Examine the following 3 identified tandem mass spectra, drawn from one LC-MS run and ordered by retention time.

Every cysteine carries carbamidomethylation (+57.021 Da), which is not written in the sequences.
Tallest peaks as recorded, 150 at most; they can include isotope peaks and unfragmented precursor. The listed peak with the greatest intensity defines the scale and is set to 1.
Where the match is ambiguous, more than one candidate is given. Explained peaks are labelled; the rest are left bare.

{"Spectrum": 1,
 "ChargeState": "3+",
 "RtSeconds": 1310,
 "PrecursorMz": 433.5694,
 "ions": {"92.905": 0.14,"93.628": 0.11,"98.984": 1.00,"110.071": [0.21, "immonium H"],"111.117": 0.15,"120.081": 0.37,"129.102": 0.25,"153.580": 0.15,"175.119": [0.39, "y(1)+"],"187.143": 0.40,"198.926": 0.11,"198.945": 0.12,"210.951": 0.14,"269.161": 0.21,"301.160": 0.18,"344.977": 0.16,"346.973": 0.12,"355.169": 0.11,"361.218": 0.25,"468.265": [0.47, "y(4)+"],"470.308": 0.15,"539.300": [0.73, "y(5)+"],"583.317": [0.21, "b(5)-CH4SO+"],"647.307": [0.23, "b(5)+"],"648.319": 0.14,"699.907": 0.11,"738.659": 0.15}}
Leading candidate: RLM(+15.99)ETLAGVHR
Assignment confidence: 90%
Could also be: n/a
Molecular formula: C54H95N19O16S
Source protein: Putative Fe-S oxidoreductase (NITMOv2_4340, A0A0K2GIF4)
Species: Nitrospira moscoviensis

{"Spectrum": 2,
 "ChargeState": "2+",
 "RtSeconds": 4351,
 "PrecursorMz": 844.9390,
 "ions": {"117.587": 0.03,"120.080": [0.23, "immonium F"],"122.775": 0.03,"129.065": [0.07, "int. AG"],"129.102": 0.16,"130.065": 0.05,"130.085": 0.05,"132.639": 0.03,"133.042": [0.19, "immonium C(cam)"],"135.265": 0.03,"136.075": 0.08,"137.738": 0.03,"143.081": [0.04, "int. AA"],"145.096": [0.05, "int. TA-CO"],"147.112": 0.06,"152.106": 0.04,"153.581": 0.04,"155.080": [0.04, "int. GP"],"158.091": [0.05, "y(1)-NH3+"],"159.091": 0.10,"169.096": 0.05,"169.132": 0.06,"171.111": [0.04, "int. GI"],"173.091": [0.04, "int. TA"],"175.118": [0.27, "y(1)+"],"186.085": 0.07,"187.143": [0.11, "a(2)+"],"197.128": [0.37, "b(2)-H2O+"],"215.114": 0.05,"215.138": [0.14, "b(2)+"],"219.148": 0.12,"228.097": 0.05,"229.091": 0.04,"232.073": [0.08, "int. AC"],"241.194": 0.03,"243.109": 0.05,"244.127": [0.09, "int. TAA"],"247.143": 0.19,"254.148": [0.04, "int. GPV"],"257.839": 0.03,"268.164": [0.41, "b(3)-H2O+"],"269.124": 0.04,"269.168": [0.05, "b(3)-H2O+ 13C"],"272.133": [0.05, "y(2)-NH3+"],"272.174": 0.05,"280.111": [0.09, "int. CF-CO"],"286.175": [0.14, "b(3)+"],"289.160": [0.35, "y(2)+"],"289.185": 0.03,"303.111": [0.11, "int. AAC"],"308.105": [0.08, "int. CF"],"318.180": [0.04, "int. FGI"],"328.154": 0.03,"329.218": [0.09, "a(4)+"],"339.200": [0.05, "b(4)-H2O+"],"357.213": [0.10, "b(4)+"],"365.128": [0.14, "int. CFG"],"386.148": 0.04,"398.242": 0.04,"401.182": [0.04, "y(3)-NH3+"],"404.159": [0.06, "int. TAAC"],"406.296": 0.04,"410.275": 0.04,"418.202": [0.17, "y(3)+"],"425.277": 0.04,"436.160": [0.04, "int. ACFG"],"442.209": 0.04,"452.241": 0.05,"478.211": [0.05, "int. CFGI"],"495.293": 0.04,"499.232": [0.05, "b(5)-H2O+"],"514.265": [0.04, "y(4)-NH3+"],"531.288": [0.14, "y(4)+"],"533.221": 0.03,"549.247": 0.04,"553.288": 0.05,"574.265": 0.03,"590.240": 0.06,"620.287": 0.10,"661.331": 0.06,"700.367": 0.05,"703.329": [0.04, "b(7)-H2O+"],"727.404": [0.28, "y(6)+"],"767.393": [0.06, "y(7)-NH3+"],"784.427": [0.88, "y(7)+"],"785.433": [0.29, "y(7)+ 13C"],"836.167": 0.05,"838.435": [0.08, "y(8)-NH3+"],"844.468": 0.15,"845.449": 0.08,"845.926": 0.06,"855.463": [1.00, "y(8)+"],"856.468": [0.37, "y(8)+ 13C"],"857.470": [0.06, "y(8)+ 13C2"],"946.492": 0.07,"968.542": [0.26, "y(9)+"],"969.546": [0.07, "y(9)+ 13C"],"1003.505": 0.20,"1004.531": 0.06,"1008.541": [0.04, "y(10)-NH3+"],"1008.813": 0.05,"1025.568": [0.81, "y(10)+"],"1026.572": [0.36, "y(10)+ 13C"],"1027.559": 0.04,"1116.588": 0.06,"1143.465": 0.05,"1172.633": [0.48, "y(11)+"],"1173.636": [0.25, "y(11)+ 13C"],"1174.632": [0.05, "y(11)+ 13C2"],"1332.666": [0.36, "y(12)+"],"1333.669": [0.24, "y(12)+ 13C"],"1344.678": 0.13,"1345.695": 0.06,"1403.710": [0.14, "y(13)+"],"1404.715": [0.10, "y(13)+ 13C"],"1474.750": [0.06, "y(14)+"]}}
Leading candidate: LTAACFGIAGPVIENR
Assignment confidence: 99%
Could also be: n/a
Molecular formula: C74H121N21O22S
Source protein: Glucokinase (glk, A0A0K2G7X1)
Species: Nitrospira moscoviensis
Looks chimeric with: VFVGGNLGTALSQAAER (2+), giving 247.143 is b(2)+; 845.449 is b(9)+; 946.492 is y(9)+; 1003.505 is y(10)+; 1116.588 is y(11)+; 1344.678 is y(14)+

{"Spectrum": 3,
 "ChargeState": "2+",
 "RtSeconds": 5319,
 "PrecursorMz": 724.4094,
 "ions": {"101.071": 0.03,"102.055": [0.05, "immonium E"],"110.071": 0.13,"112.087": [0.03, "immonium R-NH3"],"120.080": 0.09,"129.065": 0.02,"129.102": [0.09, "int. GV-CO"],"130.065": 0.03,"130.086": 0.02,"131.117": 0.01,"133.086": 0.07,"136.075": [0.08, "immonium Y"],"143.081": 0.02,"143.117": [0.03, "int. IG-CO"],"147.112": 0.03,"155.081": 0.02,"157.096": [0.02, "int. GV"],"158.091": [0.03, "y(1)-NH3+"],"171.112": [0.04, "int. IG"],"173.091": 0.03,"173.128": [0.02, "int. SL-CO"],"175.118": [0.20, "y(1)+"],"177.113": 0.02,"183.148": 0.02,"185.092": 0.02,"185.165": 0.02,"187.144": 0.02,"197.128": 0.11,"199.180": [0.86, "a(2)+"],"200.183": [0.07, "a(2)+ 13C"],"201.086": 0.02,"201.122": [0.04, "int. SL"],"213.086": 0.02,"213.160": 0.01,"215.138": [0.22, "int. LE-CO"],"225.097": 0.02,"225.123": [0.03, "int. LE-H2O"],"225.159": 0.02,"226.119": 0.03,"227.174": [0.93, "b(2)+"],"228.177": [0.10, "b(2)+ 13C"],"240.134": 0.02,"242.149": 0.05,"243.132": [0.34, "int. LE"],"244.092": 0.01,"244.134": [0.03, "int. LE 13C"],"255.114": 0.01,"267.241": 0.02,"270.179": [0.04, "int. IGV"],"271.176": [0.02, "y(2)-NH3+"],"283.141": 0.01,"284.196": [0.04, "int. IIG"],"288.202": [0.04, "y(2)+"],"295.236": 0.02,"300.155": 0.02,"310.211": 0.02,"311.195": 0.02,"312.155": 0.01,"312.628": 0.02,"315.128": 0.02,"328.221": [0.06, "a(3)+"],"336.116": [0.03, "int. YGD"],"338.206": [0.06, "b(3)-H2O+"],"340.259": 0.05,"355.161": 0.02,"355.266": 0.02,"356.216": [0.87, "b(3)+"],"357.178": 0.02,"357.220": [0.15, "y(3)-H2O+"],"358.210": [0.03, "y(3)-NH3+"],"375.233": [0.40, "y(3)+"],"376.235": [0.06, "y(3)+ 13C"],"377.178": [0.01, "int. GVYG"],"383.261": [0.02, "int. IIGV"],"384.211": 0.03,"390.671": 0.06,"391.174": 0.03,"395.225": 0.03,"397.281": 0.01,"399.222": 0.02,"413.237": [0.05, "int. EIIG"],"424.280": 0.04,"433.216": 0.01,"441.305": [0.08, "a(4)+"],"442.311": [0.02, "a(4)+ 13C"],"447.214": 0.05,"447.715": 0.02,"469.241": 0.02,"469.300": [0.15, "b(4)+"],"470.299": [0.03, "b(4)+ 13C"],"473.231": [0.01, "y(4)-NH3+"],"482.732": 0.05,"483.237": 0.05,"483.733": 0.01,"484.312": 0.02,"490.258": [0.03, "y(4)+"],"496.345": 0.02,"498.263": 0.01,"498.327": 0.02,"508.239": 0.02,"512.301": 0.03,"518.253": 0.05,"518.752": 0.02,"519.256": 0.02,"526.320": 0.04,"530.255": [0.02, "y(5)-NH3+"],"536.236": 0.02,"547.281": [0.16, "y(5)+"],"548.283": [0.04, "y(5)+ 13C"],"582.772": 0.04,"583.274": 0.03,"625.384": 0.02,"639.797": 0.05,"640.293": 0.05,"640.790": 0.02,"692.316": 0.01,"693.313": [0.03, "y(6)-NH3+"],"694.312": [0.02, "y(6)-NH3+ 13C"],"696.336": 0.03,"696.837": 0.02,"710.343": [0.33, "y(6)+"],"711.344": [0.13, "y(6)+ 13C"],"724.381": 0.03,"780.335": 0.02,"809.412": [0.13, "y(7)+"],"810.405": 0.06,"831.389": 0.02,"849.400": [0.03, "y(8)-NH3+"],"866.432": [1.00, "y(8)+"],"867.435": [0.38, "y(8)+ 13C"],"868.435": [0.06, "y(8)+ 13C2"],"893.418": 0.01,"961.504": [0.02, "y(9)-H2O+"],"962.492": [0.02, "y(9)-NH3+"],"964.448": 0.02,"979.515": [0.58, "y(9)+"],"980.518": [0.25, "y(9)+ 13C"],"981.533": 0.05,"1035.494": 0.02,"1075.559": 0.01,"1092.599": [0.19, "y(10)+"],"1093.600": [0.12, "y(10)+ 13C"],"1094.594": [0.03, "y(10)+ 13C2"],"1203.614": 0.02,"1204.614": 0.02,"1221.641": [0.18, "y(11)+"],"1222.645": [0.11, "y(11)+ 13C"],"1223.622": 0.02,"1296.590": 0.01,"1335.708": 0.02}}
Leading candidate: LLEIIGVYGDSLR
Assignment confidence: 99%
Could also be: n/a
Molecular formula: C66H110N16O20
Source protein: Cyanate hydratase (cynS, A0A0K2GAS4)
Species: Nitrospira moscoviensis

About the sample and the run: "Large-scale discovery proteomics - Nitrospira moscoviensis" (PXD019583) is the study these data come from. Origin (species): Nitrospira moscoviensis. Sample conditions: run type: fraction series; strain: M-1; genome: NZ_CP011801.1; material: cells; medium: NOB mineral salts medium with nitrite; setting: membrane bioreactor, steady state; extract: soluble protein fraction, high pH reversed-phase fractionated; fraction: high pH fraction 6. Digestion was done with trypsin. These spectra were measured on Q Exactive.